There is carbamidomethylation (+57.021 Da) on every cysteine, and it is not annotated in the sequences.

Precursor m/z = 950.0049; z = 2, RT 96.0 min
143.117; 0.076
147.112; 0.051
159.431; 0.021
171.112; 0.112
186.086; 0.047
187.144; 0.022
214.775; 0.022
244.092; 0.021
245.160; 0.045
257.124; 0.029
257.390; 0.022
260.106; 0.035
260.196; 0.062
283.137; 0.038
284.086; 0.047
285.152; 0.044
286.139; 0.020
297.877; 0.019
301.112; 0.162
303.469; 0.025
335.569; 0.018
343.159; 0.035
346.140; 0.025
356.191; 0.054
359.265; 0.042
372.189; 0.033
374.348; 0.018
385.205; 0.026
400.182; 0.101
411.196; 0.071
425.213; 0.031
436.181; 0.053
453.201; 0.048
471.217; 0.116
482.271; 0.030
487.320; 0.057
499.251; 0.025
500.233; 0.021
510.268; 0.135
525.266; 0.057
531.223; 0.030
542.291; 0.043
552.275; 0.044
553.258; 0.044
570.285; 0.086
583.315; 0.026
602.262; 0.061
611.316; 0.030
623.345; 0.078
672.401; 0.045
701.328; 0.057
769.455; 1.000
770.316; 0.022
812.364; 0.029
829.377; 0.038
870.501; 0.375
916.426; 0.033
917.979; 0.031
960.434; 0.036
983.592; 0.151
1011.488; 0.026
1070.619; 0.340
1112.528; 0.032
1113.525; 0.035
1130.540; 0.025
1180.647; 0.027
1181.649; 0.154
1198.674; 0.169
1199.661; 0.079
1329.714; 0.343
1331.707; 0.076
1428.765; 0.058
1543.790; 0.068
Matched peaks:
a2 143.117
y1 147.112
b2 171.112
internal-GQ 186.086
internal-QD 244.092
internal-QQ 257.124
internal-MQ 260.106
y2 260.196
internal-PGQ 283.137
internal-VGQ 285.152
internal-GQD 301.112
internal-QDV 343.159
internal-DVM 346.140
b4 356.191
y3 359.265
internal-VGQD 400.182
internal-PGQQ 411.196
b5-H2O 453.201
b5 471.217
y4 487.320
internal-PGQQV 510.268
a6 542.291
b6-H2O 552.275
b6-NH3 553.258
b6 570.285
internal-PGQQVI 623.345
y6 672.401
b7 701.328
y7 769.455
b8-NH3 812.364
b8 829.377
y8 870.501
b9 916.426
y9 983.592
b10-H2O 1011.488
y10 1070.619
b11-H2O 1112.528
b11-NH3 1113.525
b11 1130.540
y11-H2O 1180.647
y11-NH3 1181.649
y11 1198.674
y12 1329.714
y13 1428.765
y14 1543.790
Plausible peptides:
* AVGQDVMQSLTPGQQVIK, 0.99
Formula: C81H139N23O27S; Error: +1.1 ppm; Protein match: Signal recognition particle protein (ffh, A0ABN3Z955); Protein's organism: Bacillus atrophaeus; Precursor neutral mass: 1897.995 Da

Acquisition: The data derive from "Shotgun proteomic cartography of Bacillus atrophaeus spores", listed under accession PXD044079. Organism of origin: Bacillus atrophaeus ATCC 9372. Sample details: strain: ATCC 9372; material: spores; extract: SDS-PAGE single band, trypsin digest. The peptides come from proteins digested with trypsin. What were the spectra measured on? Q Exactive HF.